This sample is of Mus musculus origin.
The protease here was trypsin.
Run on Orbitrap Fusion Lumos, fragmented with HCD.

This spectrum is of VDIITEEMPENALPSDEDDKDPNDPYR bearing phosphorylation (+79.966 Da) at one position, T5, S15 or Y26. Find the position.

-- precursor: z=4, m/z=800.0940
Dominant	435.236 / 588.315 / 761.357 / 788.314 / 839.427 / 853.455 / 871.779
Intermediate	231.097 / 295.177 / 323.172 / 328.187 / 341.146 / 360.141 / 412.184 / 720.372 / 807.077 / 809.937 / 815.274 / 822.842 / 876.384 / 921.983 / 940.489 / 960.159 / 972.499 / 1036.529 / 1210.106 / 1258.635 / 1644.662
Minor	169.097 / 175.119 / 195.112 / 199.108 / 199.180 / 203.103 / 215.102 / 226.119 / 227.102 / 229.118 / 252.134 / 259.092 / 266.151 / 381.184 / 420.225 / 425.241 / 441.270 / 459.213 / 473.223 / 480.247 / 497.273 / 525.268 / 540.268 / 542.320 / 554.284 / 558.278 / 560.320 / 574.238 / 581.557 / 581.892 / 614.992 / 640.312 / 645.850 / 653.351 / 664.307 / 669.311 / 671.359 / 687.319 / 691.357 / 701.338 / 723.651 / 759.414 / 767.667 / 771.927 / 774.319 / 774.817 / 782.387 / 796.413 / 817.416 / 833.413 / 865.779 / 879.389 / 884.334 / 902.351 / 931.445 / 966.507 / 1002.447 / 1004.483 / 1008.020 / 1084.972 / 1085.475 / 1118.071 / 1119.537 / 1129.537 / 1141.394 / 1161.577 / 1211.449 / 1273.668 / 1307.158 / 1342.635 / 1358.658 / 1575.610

S15 is the modified position, so the peptide reads VDIITEEMPENALPS(ph)DEDDKDPNDPYR. y14+++ at 581.557, b8 at 931.445 and b12 at 1342.635 can be matched with the modification on S15, but not with it on T5. Ion(s) y10+++ at 412.184, y3 at 435.236 and y6 at 761.357: match for S15, no match for Y26.

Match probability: 0.99
Peak assignments: y1 175.119; y3 435.236; y5 664.307; y6 761.357; y6++ 381.184; y7 876.384; y8 1004.483; y10+++ 412.184; y14+++ 581.557; b2 215.102; b3 328.187; b4 441.270; b5 542.320; b6 671.359; b8 931.445; b12 1342.635; y13-H3PO4++ 774.319; y14-H3PO4 1644.662; y14-H3PO4++ 822.842; y15-H3PO4++ 879.389; y19-H3PO4++ 1084.972; b6-H2O 653.351; b7-H2O 782.387; internal PEN 341.146; internal TEE 360.141; internal ITEE 473.223; internal PENAL 525.268; y14+++ isotope 581.892; y13-H3PO4++ isotope 774.817; y19-H3PO4++ isotope 1085.475